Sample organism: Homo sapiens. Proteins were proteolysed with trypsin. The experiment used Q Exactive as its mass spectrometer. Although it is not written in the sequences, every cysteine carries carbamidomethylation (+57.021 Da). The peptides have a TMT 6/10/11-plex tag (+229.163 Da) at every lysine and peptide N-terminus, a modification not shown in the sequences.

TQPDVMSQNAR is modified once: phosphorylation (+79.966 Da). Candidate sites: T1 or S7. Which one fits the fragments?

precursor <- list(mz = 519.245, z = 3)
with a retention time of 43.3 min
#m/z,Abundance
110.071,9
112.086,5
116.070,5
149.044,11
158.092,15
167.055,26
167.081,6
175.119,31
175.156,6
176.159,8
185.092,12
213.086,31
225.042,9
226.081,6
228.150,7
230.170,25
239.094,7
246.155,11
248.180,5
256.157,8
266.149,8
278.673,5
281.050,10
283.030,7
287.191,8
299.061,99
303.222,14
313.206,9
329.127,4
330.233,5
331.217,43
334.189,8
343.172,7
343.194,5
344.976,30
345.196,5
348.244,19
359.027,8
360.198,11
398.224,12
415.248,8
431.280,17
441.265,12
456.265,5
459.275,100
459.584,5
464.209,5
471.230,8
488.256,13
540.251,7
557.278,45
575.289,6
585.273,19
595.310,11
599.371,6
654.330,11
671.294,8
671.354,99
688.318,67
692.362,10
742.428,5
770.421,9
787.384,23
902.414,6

Localization to S7 is in line with b1 at 331.217, b2 at 459.275 and b4 at 671.354; localization to T1 is not. S7 is the modified position, so the peptide reads TQPDVMS(ph)QNAR.

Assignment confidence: near certain
Fragment ions:
mz,ion
112.086,immonium R-NH3
158.092,y1-NH3
175.119,y1
185.092,int PD-CO
213.086,int PD
230.170,cleaved tag
246.155,y2
303.222,a1
331.217,b1
343.172,y3-NH3
360.198,y3
431.280,a2
441.265,b2-H2O
459.275,b2
471.230,y4-NH3
488.256,y4
557.278,y5-H3PO4
654.330,b4-NH3
671.354,b4
688.318,y6-H3PO4
742.428,a5
770.421,b5
787.384,y7-H3PO4
902.414,y8-H3PO4